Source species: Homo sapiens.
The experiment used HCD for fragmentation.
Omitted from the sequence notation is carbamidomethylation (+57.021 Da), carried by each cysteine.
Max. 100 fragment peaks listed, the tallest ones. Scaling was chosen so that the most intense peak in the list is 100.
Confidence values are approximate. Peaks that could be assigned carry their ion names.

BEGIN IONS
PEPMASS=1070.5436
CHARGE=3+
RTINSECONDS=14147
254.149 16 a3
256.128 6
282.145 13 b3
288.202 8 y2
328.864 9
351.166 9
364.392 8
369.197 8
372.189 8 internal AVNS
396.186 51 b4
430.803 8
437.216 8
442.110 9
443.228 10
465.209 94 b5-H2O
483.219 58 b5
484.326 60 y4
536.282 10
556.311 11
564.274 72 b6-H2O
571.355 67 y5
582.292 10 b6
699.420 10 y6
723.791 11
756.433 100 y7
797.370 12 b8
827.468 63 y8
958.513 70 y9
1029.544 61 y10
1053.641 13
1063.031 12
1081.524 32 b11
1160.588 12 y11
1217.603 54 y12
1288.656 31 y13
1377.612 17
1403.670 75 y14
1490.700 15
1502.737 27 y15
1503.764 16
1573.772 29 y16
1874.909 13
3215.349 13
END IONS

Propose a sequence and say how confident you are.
{"(-17.03)-QAVNSVQSGNLALAASAAAVDAGMAMAGQSPVLR": "99%"}

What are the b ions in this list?
b3, b4, b5, b6, b8 and b11.

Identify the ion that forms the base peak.
That's y7 at m/z 756.433, in other words the last 7 residues (GQSPVLR), charge 1+.

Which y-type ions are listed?
y2, y4, y5, y6, y7, y8, y9, y10, y11, y12, y13, y14, y15 and y16.

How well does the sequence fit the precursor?
Computed m/z 1070.5396, giving +3.8 ppm error.